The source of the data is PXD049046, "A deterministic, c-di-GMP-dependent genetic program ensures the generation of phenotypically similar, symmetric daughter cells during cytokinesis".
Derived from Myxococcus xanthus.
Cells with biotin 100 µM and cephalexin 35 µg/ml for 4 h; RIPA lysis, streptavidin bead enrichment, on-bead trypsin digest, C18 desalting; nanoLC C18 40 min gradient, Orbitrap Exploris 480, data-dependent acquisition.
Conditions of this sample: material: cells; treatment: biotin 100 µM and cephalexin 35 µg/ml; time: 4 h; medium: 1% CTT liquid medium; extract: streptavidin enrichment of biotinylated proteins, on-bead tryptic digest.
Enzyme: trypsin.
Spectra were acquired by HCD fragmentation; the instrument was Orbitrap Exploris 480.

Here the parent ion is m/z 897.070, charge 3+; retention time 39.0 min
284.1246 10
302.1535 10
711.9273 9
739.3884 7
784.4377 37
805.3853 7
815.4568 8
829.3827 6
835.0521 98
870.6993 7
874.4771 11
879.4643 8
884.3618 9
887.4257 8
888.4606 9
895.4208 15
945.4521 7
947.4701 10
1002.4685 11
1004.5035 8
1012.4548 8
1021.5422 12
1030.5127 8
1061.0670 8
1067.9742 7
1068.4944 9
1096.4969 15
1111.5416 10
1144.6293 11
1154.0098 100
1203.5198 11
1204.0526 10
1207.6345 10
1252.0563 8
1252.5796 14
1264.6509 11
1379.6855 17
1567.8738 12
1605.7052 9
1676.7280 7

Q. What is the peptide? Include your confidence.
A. GEPVDGMDVLAMYEAVKDAAEYC[+57.0215]R
Confidence: very strong, 99%

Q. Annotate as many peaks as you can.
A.
* 1154.0098 = y20++
* 835.0521 = y22+++
* 895.4208 = y15++
* 1096.4969 = b21++
* 1002.4685 = y17++
* 1203.5198 = y21++
* 284.1246 = b3
* 1111.5416 = y9
* 1605.7052 = y13
* 884.3618 = y7
* 1252.0563 = y22++
* 1012.4548 = y8
* 1676.7280 = y14
* 1067.9742 = y18++